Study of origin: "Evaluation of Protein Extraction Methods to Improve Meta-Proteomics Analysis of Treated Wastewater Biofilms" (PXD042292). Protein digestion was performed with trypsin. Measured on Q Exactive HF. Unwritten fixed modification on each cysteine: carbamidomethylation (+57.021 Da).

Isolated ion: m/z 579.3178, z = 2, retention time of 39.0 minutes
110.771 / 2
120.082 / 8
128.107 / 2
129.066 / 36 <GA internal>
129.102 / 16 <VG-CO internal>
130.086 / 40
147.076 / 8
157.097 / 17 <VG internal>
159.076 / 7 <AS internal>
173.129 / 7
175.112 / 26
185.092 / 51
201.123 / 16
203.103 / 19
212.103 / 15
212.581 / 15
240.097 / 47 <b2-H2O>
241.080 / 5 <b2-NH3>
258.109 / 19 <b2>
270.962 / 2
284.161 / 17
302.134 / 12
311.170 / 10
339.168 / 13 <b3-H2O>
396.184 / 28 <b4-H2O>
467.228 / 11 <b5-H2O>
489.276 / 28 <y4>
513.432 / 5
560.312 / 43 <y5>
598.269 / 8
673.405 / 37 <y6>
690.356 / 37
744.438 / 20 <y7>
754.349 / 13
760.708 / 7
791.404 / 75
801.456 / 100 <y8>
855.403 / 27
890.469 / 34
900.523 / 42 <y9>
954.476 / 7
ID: EQVGALASNIR 0.99
Modified residues: none | Molecular formula: C48H84N16O17 | Matched intensity: 50% | Bonds covered: 6 of 10 | Protein: Large ribosomal subunit protein uL6 (rplF, Q99S36) | Protein positions: 139-149 | Taxon: Staphylococcus aureus | Precursor neutral mass: 1156.621 Da | Stretches of unproven order: E1-Q2, S8-R11